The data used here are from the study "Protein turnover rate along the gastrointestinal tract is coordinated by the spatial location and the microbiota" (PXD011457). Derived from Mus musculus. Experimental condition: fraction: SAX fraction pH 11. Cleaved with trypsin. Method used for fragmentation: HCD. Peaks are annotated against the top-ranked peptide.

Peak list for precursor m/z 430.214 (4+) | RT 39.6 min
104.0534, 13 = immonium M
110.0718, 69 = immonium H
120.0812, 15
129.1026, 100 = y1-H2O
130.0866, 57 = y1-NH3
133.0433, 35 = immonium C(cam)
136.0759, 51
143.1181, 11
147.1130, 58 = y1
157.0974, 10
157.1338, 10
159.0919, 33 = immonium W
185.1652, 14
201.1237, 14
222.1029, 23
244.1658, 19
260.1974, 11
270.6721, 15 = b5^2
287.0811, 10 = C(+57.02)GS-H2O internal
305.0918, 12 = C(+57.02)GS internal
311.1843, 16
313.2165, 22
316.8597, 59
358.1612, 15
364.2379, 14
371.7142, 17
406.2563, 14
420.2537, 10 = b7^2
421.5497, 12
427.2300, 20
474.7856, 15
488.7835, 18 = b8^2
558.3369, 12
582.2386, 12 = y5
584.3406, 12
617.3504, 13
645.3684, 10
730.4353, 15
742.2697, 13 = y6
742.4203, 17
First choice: RRAVGIWHC(+57.02)GSC(+57.02)MK
Confidence in the match: 0.90
Modified residues: carbamidomethylation on C9 and carbamidomethylation on C12 | Intensity explained: 50% | Bond coverage: 5 of 13 | Protein: Large ribosomal subunit protein eL43 (Rpl37a, P61514) | Measured neutral mass: 1716.827 Da | Residues whose order the peaks leave open: R1-G5, I6-W7, G10-M13